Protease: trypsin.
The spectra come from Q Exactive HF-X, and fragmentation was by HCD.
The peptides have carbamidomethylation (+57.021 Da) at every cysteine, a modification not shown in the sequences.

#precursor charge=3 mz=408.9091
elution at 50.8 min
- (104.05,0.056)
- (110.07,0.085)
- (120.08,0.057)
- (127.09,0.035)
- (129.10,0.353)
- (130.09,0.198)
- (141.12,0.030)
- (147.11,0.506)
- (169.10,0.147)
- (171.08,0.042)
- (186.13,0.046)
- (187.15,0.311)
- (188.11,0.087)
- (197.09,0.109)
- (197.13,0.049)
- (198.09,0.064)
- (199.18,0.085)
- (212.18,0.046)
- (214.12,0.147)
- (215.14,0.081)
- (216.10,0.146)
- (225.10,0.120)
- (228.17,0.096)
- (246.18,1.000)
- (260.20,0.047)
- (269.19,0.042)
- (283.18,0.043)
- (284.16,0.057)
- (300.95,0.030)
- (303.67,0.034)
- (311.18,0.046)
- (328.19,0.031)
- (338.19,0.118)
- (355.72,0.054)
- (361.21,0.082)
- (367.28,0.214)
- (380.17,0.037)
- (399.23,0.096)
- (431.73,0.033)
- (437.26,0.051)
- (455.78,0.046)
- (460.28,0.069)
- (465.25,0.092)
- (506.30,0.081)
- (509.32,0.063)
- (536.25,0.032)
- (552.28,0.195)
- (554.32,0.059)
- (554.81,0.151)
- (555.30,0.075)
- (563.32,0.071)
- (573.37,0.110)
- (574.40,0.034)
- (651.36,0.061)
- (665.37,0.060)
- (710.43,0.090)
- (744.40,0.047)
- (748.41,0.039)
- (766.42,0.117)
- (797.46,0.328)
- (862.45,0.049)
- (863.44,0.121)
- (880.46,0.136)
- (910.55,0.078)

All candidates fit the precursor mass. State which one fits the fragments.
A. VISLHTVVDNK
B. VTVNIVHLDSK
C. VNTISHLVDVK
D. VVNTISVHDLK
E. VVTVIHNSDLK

The answer is C, VNTISHLVDVK.

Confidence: confident
Assigned peaks: Imm-H = 110.07, y_1-H2O = 129.10, y_1-NH3 = 130.09, y_1 = 147.11, a_2 = 186.13, TI-CO internal = 187.15, NT-CO internal = 188.11, b_2-NH3 = 197.09, TI-H2O internal = 197.13, NT-H2O internal = 198.09, b_2 = 214.12, TI internal = 215.14, NT internal = 216.10, SH internal = 225.10, y_2-H2O = 228.17, y_2 = 246.18, LVD internal = 328.19, ISH internal = 338.19, y_6²⁺ = 355.72, y_3 = 361.21, SHLV internal = 437.26, y_8²⁺ = 455.78, y_4 = 460.28, HLVD internal = 465.25, y_9²⁺ = 506.30, y_10-H2O²⁺ = 554.32, y_10-NH3²⁺ = 554.81, y_10²⁺ = 563.32, y_5 = 573.37, y_6 = 710.43, b_7-NH3 = 748.41, y_7 = 797.46, y_8 = 910.55